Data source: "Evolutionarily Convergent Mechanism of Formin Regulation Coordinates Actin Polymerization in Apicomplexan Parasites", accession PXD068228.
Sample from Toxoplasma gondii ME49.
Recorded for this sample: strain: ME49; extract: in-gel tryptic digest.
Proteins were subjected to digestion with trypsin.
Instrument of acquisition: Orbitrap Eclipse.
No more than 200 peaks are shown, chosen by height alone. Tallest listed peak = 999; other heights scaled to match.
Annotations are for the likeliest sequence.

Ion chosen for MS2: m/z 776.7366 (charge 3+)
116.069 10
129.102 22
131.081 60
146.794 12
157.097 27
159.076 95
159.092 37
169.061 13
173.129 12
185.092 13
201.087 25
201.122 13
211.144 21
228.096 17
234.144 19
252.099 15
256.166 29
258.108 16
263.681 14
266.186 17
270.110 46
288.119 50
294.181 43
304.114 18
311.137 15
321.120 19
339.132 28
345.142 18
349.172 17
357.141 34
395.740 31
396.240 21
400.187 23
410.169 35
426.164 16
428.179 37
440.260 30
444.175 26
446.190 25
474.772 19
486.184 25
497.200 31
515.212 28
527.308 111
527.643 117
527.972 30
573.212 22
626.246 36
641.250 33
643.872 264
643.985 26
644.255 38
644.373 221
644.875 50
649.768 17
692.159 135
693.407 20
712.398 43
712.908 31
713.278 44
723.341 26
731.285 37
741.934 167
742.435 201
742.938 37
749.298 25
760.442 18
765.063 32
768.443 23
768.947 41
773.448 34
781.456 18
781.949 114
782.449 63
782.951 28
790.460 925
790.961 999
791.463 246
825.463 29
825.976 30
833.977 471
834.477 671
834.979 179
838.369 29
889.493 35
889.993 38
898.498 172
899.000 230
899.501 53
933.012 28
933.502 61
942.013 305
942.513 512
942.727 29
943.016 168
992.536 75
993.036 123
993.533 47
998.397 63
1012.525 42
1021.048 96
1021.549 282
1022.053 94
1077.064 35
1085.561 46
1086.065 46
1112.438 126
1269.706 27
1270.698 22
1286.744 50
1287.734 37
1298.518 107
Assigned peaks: y4 (440.260), y7 (790.460), y7 2+ (395.740), y9 2+ (474.772), y12 (1286.744), y12 2+ (643.872), y14 2+ (741.934), y16 2+ (833.977), y17 2+ (898.498), y18 2+ (942.013), y19 2+ (992.536), y20 2+ (1021.048), y21 2+ (1085.561), b2 (159.076), b3 (288.119), b4 (345.142), b5 (446.190), b8 (749.298), y7-NH3 (773.448), y12-NH3 (1269.706), y15-H2O 2+ (781.456), y15-NH3 2+ (781.949), y16-NH3 2+ (825.463), y17-H2O 2+ (889.493), y18-H2O 2+ (933.012), y18-NH3 2+ (933.502), y20-NH3 2+ (1012.525), y21-NH3 2+ (1077.064), b3-H2O (270.110), b5-H2O (428.179), b6-H2O (515.212), b7-H2O (644.255), b8-H2O (731.285), a2 (131.081), int(SP) (185.092), int(AE) (201.087), int(AEG) (258.108), int(PPV) (294.181), int(SES) (304.114), y7 2+ 13C (396.240), y12 2+ 13C (644.373), y12 2+ 13C2 (644.875), y14 2+ 13C (742.435), y14 2+ 13C2 (742.938), y15-NH3 2+ 13C (782.449), y15-NH3 2+ 13C2 (782.951), y7 13C (791.463), y16 2+ 13C (834.477), y16 2+ 13C2 (834.979), y17-H2O 2+ 13C (889.993), y17 2+ 13C (899.000), y17 2+ 13C2 (899.501), y18 2+ 13C (942.513), y18 2+ 13C2 (943.016), y19 2+ 13C (993.036), y19 2+ 13C2 (993.533), y21 2+ 13C (1086.065)
Leading candidate: SAEGTSESPPVPQLGTPPRPAPR 99%
Modifications: none | Elemental formula: C100H162N30O34 | Precursor mass error: +0.4 ppm | Observed mass: 2327.188 Da
Another precursor seems to contribute: GVVWNC(+57.02)DC(+57.02)TLDSK [z=2] - b2 (157.097), y2 (234.144), b3 (256.166), y3 (349.172), y8 (998.397), y9 (1112.438), y10 (1298.518)